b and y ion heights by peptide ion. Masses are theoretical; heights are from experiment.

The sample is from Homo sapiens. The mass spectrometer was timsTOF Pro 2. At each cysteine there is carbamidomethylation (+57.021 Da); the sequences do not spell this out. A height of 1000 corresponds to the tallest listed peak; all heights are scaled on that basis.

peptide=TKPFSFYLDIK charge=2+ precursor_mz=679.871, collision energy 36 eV
230.150  427 = b2
260.197  357 = y2
488.308  312 = y4
651.371  477 = y5
798.440  392 = y6
885.472  191 = y7
1032.540  256 = y8
1129.593  1000 = y9

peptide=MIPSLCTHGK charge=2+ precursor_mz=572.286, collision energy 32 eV
341.193  171 = y3
442.241  743 = y4
602.271  529 = y5
715.356  657 = y6
802.388  793 = y7
803.379  571 = b7
899.440  1000 = y8

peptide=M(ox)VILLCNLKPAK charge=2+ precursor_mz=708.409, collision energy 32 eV
315.203  623 = y3
360.195  812 = b3
443.298  449 = y4
473.279  541 = b4
670.425  377 = y6
830.455  580 = y7
860.437  551 = b7
943.539  396 = y8
973.521  135 = b8
1056.623  1000 = y9
1169.708  416 = y10
1269.706  43 = b11

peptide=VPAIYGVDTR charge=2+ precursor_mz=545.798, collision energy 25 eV
197.128  433 = b2
276.167  409 = y2
381.250  524 = b4
391.194  282 = y3
544.313  394 = b5
547.283  1000 = y5
601.334  264 = b6
700.403  161 = b7
710.347  464 = y6
815.430  282 = b8
823.431  273 = y7
894.468  503 = y8
991.521  203 = y9

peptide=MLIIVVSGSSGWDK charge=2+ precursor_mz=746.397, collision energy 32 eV
245.132  360 = b2
262.140  278 = y2
358.216  590 = b3
448.219  115 = y3
471.300  538 = b4
505.241  328 = y4
570.368  449 = b5
592.273  310 = y5
669.437  436 = b6
679.305  504 = y6
736.326  423 = y7
756.469  199 = b7
813.490  262 = b8
823.358  1000 = y8
922.427  840 = y9
1021.495  737 = y10
1134.579  402 = y11
1230.655  444 = b12
1247.663  373 = y12

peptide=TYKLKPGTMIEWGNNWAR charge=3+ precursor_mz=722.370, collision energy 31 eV
265.118  573 = b2
432.235  354 = y3
506.297  555 = b4
567.323  390 = b10++
631.844  542 = b11++
638.798  585 = y10++
660.321  500 = y5
717.343  366 = y6
724.884  573 = b12++
830.407  561 = y14++
867.438  701 = b15++
886.949  1000 = y15++
903.422  530 = y7
950.996  55 = y16++
1020.555  445 = b9
1032.465  299 = y8
1032.528  646 = y17++
1145.549  646 = y9

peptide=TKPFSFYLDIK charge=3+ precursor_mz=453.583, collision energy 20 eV
260.197  745 = y2
326.189  773 = y5++
375.224  615 = y3
399.723  539 = y6++
436.221  518 = b7++
474.271  624 = b4
488.308  490 = y4
561.303  421 = b5
565.300  664 = y9++
629.348  620 = y10++
651.371  1000 = y5
708.372  417 = b6
798.440  409 = y6
871.435  530 = b7
885.472  267 = y7

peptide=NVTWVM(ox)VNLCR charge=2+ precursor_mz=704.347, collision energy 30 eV
335.150  218 = y2
448.234  190 = y3
501.246  226 = b4
562.277  516 = y4
600.314  897 = b5
661.345  1000 = y5
747.349  377 = b6
808.380  464 = y6
846.418  369 = b7
907.449  448 = y7
1093.528  298 = y8
1194.576  476 = y9